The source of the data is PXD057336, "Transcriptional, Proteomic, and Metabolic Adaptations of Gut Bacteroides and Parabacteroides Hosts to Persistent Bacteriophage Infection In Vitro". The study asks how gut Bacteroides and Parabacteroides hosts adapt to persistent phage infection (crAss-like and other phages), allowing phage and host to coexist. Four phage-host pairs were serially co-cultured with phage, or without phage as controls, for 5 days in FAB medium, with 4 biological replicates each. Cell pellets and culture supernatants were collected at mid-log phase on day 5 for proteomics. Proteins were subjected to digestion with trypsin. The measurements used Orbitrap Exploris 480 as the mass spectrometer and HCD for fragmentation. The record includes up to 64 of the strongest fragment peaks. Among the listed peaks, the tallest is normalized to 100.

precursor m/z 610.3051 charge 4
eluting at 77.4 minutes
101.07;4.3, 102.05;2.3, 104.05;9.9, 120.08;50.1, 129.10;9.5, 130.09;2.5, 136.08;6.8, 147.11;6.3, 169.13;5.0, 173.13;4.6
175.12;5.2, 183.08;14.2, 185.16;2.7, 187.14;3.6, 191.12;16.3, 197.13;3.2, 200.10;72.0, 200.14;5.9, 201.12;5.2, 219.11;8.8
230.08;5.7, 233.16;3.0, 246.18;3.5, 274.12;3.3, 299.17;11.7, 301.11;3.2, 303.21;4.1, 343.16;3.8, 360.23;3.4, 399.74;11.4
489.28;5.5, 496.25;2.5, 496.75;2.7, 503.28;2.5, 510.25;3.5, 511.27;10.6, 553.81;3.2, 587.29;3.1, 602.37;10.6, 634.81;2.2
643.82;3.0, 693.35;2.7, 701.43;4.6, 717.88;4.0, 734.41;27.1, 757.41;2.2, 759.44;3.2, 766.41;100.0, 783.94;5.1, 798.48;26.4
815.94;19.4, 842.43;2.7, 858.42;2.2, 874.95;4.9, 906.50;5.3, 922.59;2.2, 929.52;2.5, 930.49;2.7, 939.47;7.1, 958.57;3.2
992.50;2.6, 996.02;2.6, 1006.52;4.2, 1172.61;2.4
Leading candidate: FANDLEDYAKVDQMPVLEGKR
Confidence: almost certain
PTMs: none | Formula: C107H168N28O35S | Calculated monoisotopic mass: 2437.1948 Da | Precursor mass error: -1.4 ppm | Bond coverage: 13 of 20 | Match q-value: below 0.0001 | Stretches of unproven order: F1-A2, N3-D4, D7-V11, D12-Q13
Peak labels:
m/z 101.07: imm. Q
m/z 102.05: imm. E
m/z 104.05: imm. M
m/z 120.08: imm. F
m/z 136.08: imm. Y
m/z 175.12: y1
m/z 191.12: a2
m/z 219.11: b2
m/z 301.11: int. AND
m/z 303.21: y2
m/z 343.16: int. NDL
m/z 360.23: y3
m/z 399.74: y7++
m/z 489.28: y4
m/z 602.37: y5
m/z 701.43: y6
m/z 798.48: y7
m/z 874.95: y15++
m/z 929.52: y8
m/z 939.47: y16++
m/z 996.02: y17++
m/z 1172.61: y10